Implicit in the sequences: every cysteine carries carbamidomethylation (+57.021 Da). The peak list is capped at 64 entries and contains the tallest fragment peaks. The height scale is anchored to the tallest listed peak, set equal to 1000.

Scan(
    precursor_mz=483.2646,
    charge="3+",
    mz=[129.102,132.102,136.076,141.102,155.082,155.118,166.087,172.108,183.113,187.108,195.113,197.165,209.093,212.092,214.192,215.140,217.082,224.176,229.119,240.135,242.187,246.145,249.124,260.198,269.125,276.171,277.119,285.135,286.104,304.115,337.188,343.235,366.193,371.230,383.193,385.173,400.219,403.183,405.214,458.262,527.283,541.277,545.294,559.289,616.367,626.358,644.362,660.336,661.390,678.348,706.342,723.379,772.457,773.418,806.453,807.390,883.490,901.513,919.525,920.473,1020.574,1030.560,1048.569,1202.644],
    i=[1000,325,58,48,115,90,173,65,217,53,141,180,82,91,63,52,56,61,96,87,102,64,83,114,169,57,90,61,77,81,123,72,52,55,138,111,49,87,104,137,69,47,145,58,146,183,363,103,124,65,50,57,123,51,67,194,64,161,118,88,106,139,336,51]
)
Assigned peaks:
mz,ion
132.10,y1
214.19,a2
224.18,b2-18
229.12,y2-17
242.19,b2
246.15,y2
269.13,PGN internal
286.10,TDS-18 internal
304.12,TDS internal
343.24,b3
383.19,y4-17
400.22,y4
403.18,TDSV internal
405.21,KFE internal
458.26,b4
527.28,b5-18
545.29,b5
616.37,a6
626.36,b6-18
644.36,b6
772.46,b7
901.51,b8-18
919.53,b8
1020.57,a9
1030.56,b9-18
1048.57,b9
1202.64,b11
Top candidate: KITDSVKFEPGNL [99%]
Precursor mass error: +0.1 ppm
Explained intensity: 46%
Bonds covered: 10 of 12
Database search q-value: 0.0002
Protein match: Small ribosomal subunit protein eS4 (rps-4, Q9N3X2)
Cleavage: one end was not made by the enzyme
Order not shown by the fragments: K1-I2, P10-G11

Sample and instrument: Taxonomy: Caenorhabditis elegans. Experimental condition: strain: syp-4::ha(ie29); gfp::cosa-1(meIs8); genotype: HA-tagged SYP-4, GFP-tagged COSA-1; material: meiotic nuclei from germline; time: young adult (48 hours after L1); medium: peptone-enriched nematode growth medium with E. coli OP50; treatment: bait: anti-HA antibody (SYP-4::HA); extract: anti-HA immunoprecipitation, in-gel digestion. Cleaved with chymotrypsin.